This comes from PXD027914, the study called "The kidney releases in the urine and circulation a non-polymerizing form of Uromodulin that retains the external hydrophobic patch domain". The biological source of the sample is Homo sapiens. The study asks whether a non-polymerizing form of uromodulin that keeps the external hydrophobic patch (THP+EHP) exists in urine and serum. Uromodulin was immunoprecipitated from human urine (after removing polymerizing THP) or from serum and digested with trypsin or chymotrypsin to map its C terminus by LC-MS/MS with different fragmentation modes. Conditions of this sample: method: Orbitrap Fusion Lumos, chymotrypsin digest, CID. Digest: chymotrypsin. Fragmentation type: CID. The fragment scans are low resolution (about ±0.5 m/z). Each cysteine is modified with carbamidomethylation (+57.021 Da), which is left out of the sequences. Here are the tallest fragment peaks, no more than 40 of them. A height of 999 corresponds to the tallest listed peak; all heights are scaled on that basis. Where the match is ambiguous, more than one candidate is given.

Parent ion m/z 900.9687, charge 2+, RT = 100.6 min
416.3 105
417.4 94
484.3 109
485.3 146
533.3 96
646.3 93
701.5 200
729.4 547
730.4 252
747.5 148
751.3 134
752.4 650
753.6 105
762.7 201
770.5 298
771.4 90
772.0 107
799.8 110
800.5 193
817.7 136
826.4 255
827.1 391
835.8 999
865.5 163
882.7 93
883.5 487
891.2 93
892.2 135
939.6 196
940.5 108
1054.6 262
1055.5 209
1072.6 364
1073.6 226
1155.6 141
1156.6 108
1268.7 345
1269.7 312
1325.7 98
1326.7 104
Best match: VRVTASDPLDTLGSEGAL
ID confidence: 0.99
Could also be: nothing close
Modifications: none | Calculated mass: 1799.9265 Da | Intensity explained: 57% | Bonds covered: 8 of 17 | Measured neutral mass: 1799.923 Da
Matched peaks: y6+ 533.3 | y7+ 646.3 | a7+ 701.5 | b7+ 729.4 | b7+ 13C 730.4 | y8+ 747.5 | b8+ 826.4 | b17++ 835.8 | p-H2O++ 892.2 | b9+ 939.6 | b9+ 13C 940.5 | b10+ 1054.6 | b10+ 13C 1055.5 | y11+ 1072.6 | y11+ 13C 1073.6 | b11+ 1155.6 | b11+ 13C 1156.6 | b12+ 1268.7 | b12+ 13C 1269.7 | b13+ 1325.7